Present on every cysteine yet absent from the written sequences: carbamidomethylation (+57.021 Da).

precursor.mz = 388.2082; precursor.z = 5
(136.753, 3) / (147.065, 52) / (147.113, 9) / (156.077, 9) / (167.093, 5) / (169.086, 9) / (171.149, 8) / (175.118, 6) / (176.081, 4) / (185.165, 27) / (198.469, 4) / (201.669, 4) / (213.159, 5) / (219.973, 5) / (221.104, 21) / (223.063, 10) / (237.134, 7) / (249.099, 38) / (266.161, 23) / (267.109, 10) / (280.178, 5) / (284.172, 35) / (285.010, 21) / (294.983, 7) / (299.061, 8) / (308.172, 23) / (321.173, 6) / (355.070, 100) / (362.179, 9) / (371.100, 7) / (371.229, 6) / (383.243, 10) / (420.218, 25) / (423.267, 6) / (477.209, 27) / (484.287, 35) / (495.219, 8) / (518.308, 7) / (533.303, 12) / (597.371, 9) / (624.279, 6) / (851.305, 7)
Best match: EHLDFKDEQVVLTVHK
Confidence in the match: 90%
Modifications: none
Elemental formula: C87H137N23O27
Precursor mass error: -0.4 ppm
Cleavages seen: 7 of 15
Species: Helicobacter pylori
Stretches of unproven order: E1-H2, L3-D4, F5-V11
What each peak is:
* 147.113 = y1
* 284.172 = y2
* 383.243 = y3
* 484.287 = y4
* 597.371 = y5
* 267.109 = b2
* 495.219 = b4
* 266.161 = y2-H2O
* 249.099 = b2-H2O
* 362.179 = b3-H2O
* 477.209 = b4-H2O
* 624.279 = b5-H2O

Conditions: Sample details: organism: Helicobacter pylori. Proteolytic enzyme: trypsin.